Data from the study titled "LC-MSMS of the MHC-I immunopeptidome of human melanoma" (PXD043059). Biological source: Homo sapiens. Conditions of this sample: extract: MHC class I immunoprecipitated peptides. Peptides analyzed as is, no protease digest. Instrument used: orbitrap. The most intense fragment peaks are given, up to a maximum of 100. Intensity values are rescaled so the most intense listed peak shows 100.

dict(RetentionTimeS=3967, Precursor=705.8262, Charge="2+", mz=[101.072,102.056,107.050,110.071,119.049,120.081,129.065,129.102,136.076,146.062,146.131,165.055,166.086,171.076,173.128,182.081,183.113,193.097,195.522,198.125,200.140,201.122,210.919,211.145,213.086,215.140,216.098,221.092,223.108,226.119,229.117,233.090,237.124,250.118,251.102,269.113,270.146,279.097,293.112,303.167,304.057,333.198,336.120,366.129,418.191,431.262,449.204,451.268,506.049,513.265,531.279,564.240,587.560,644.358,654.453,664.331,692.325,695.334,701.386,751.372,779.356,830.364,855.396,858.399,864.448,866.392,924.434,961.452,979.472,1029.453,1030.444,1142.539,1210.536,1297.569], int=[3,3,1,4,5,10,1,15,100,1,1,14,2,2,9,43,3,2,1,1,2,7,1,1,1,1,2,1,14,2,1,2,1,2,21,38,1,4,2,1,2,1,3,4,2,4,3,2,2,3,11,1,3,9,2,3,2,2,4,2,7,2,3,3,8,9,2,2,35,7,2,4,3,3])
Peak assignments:
Imm-Y 136.076
y1 182.081
y2 269.113
b9 979.472
y2-H2O 251.102
b5 531.279
b6 644.358
a2 173.128
b8 864.448
b2 201.122
internal-YD 279.097
b7 701.386
internal-DYS 366.129
b10 1142.539
y10 1210.536
b5-H2O 513.265
internal-DLGY 449.204
b2-H2O 183.113
y11 1297.569
internal-GYD 336.120
internal-GY-CO 193.097
b9-H2O 961.452
internal-SSKD 418.191
internal-DL 229.117
b3-H2O 270.146
internal-GY 221.092
internal-SSK 303.167
Peptide: ISSKDLGYDYSY, firm
Modified residues: none
Formula: C64H91N13O23
Theoretical neutral mass: 1409.6351 Da
Error: +2.0 ppm
Intensity explained: 68%
Source protein: Tyrosinase (TYR, P14679)
Location: 440-451
Taxon: Homo sapiens
Order not fixed by the main ion series: S3-D5